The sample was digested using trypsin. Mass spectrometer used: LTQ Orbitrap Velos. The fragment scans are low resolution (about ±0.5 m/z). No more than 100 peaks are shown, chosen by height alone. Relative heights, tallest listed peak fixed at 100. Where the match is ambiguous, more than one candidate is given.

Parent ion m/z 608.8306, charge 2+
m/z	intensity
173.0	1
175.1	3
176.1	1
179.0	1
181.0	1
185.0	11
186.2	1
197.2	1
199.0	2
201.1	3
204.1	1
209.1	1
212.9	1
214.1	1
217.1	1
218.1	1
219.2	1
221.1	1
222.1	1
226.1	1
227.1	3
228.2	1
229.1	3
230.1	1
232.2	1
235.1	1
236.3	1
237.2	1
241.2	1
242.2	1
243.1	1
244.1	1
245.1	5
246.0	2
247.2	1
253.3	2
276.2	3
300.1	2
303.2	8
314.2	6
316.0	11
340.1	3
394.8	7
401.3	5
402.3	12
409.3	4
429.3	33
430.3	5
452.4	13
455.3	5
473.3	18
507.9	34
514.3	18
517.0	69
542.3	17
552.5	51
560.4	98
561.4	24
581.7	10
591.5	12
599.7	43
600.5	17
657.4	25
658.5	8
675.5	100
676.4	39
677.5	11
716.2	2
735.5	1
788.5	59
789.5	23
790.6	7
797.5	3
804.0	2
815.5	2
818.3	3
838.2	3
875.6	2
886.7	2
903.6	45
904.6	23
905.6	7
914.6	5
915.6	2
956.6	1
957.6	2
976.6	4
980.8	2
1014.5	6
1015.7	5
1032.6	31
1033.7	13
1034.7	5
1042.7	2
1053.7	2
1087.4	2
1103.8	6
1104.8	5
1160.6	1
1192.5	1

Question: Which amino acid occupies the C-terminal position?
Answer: That is arginine (R).

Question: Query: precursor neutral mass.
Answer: First m/z − 1.00728, then × 2: 1215.647 Da.

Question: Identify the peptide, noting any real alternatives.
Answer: LAEDIDSAVKR
Reliability: 0.99

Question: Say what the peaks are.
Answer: [(175.1, "y1"), (185.0, "b2"), (303.2, "y2"), (314.2, "b3"), (394.8, "y7^2+"), (401.3, "a4"), (402.3, "y3"), (429.3, "b4"), (430.3, "b4 isotope"), (452.4, "y8^2+"), (473.3, "y4"), (507.9, "y9-H2O^2+"), (514.3, "a5"), (517.0, "y9^2+"), (542.3, "b5"), (552.5, "y10^2+"), (560.4, "y5"), (561.4, "y5 isotope"), (599.7, "precursor-H2O^2+"), (657.4, "b6"), (658.5, "b6 isotope"), (675.5, "y6"), (676.4, "y6 isotope"), (788.5, "y7"), (789.5, "y7 isotope"), (797.5, "b8-H2O"), (815.5, "b8"), (903.6, "y8"), (904.6, "y8 isotope"), (914.6, "b9"), (915.6, "b9 isotope"), (1032.6, "y9"), (1033.7, "y9 isotope"), (1042.7, "b10"), (1103.8, "y10"), (1104.8, "y10 isotope")]

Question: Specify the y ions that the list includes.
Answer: y1, y2, y3, y4, y5, y6, y7, y8, y9 and y10.

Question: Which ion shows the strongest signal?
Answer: The peak at m/z 675.5 is the ion y6, which here means the last 6 residues (DSAVKR), charge 1+.

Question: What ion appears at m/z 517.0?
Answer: m/z 517.0 is assigned as y9^2+, that is, the last 9 residues (EDIDSAVKR), charge 2+.